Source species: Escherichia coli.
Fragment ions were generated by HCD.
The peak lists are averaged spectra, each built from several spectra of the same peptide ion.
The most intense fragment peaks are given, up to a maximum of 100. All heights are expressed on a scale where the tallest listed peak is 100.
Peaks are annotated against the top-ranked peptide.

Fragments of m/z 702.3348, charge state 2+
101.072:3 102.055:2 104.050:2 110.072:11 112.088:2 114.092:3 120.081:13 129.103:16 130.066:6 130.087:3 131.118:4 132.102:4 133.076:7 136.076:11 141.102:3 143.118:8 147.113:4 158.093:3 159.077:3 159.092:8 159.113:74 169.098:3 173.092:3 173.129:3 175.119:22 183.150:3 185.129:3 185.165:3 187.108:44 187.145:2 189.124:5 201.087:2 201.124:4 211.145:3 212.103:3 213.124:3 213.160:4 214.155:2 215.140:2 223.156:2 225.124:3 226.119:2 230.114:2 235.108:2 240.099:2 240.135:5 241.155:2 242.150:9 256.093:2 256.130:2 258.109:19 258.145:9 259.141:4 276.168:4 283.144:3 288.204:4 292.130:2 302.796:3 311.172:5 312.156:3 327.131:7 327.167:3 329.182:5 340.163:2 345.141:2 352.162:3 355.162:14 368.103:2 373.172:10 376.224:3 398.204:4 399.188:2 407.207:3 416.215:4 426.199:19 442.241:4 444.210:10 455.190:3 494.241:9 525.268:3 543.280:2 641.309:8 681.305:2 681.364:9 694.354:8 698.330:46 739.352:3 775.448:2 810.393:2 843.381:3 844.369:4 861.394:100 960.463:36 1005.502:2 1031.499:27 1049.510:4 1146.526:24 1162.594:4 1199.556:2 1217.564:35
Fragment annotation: 175.12 (y1), 276.17 (y2), 407.21 (y3), 494.24 (y4), 641.31 (y5), 698.33 (y6), 861.39 (y7), 960.46 (y8), 1031.50 (y9), 1146.53 (y10), 1217.56 (y11), 187.11 (b2), 258.15 (b3), 373.17 (b4), 444.21 (b5), 543.28 (b6), 158.09 (y1-NH3), 259.14 (y2-NH3), 681.31 (y6-NH3), 843.38 (y7-H2O), 844.37 (y7-NH3), 1199.56 (y11-H2O), 169.10 (b2-H2O), 240.14 (b3-H2O), 355.16 (b4-H2O), 426.20 (b5-H2O), 525.27 (b6-H2O), 159.11 (a2), 416.22 (a5), 235.11 (int FS), 258.11 (int ADA), 292.13 (int GFS), 455.19 (int YGFS), 112.09 (Imm-R-NH3), 120.08 (Imm-F), 136.08 (Imm-Y)
Proposed peptide: SVADAVYGFSMTR
Confidence: 0.99
PTMs: none | Intensity explained: 70%